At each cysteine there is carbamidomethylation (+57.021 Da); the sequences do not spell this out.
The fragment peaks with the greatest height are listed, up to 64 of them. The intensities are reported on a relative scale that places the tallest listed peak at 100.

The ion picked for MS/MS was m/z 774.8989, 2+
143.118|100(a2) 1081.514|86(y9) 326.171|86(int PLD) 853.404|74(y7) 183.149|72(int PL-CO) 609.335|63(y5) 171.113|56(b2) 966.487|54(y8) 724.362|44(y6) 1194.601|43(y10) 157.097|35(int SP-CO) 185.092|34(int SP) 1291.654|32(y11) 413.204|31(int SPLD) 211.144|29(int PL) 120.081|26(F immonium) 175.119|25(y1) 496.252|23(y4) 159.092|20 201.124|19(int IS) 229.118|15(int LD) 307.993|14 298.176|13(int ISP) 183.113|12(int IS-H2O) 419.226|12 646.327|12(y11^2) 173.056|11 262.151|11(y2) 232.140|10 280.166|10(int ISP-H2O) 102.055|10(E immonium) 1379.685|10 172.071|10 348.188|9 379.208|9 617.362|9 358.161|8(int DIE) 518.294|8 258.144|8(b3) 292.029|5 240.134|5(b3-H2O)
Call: GISPLDIEDLSFSR [99%]
Calculated mass: 1547.7831 Da; Share of listed intensity explained: 89%; Cleavages seen: 11 of 13; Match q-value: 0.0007; Measured neutral mass: 1547.783 Da; Residues the ladder does not order: G1-I2, S11-F12

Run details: The analysed material came from Rattus norvegicus. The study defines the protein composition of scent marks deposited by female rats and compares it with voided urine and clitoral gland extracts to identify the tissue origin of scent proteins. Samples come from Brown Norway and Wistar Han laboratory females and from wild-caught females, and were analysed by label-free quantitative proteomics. Sample details: method: nanoLC-MS/MS, data-dependent acquisition, label-free. Enzymatic digestion was performed using trypsin.